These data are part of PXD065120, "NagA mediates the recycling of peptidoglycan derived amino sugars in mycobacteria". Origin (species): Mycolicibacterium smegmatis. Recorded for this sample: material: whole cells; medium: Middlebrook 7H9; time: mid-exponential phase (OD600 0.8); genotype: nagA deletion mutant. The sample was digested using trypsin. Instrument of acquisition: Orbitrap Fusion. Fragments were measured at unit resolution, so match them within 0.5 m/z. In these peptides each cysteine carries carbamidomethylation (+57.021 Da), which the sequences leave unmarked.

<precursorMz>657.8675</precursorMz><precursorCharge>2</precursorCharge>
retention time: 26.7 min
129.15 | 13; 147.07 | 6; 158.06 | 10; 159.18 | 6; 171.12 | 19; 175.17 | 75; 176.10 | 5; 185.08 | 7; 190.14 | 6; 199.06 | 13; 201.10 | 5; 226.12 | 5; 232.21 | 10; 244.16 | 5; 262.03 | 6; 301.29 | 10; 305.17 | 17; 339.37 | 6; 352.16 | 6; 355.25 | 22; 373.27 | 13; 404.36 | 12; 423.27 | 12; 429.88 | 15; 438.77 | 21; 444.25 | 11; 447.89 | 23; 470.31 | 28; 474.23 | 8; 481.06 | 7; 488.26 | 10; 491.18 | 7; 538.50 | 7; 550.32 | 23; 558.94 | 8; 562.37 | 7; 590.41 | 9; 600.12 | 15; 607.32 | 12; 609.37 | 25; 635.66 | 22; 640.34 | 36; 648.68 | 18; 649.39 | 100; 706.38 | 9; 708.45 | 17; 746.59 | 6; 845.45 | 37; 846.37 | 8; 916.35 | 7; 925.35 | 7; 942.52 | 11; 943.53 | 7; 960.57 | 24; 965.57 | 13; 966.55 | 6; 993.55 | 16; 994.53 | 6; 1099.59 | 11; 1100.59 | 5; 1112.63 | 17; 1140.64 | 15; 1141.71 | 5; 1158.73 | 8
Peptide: VVRDHVTSVFR
Est. probability: 0.99
Elemental formula: C58H95N19O16
Error: +0.0 ppm
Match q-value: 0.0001
Protein's organism: Mycolicibacterium smegmatis
Fragment assignments: y1 at 175.17 | y7 at 845.45 | b4 at 470.31 | y5 at 609.37 | y8 at 960.57 | b8²⁺ at 447.89 | b3 at 355.25 | a2 at 171.12 | y2-NH3 or y5²⁺ at 305.17 | y6 at 708.45 | a10 at 1112.63 | b9 at 993.55 | b10 at 1140.64 | a9 at 965.57 | b2 at 199.06 | y7²⁺ at 423.27 | b5 at 607.32 | b7²⁺ or y3-NH3 at 404.36 | y9-NH3 at 1099.59 | y8-H2O at 942.52 | y1-NH3 at 158.06 | b5-NH3 at 590.41 | b6 at 706.38 | y7 iso1 at 846.37 | y9²⁺ at 558.94 | b9 iso1 at 994.53 | b10 iso1 at 1141.71 | y9-NH3 iso1 at 1100.59